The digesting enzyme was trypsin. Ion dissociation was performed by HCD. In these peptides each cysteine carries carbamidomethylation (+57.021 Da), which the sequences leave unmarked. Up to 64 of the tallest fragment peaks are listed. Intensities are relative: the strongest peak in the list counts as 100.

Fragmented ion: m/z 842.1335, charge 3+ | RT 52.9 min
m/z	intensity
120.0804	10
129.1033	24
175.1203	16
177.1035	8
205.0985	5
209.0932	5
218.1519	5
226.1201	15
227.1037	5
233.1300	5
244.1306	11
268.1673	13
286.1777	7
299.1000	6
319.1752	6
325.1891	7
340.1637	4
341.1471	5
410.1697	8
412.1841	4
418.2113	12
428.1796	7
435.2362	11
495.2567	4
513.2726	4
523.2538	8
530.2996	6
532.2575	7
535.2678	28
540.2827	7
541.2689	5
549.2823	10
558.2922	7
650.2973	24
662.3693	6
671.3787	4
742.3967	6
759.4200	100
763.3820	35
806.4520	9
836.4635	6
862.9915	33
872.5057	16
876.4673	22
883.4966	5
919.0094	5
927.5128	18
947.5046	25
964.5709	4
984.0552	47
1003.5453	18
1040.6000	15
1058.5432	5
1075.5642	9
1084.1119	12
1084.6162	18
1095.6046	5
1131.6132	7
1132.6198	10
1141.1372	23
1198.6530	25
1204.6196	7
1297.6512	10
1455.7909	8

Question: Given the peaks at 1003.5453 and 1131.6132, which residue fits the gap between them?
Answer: The step is 128.0679; glutamine (Q) has residue mass 128.0586 and matches it.

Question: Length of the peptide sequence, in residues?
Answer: 22 residues in total.

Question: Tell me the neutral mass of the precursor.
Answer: Multiplying (m/z − 1.00728) by 3 gives a neutral mass of 2523.379 Da.

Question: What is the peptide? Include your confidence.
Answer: KDNSILEIRGPGLQMLPINPYR (confident, 99%)

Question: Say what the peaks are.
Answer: 175.1203 = y1, 435.2362 = y3, 549.2823 = y4, 662.3693 = y5, 759.4200 = y6, 872.5057 = y7, 1003.5453 = y8, 1131.6132 = y9, 1455.7909 = y13, 806.4520 = y14++, 862.9915 = y15++, 927.5128 = y16++, 984.0552 = y17++, 1040.6000 = y18++, 1084.1119 = y19++, 1141.1372 = y20++, 1198.6530 = y21++, 244.1306 = b2, 558.2922 = b5, 671.3787 = b6, 883.4966 = b16++, 418.2113 = y3-NH3, 532.2575 = y4-NH3, 742.3967 = y6-NH3, 1132.6198 = y20-NH3++, 226.1201 = b2-H2O, 227.1037 = b2-NH3, 340.1637 = b3-H2O, 341.1471 = b3-NH3, 428.1796 = b4-NH3, 540.2827 = b5-H2O, 541.2689 = b5-NH3, 530.2996 = a5, 836.4635 = prec-NH3+++, 268.1673 = internal-PGL, 325.1891 = internal-PIN, 1084.6162 = y19++ M+1

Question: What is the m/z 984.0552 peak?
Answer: That peak, m/z 984.0552, is y17++: the last 17 residues (LEIRGPGLQMLPINPYR), charge 2+.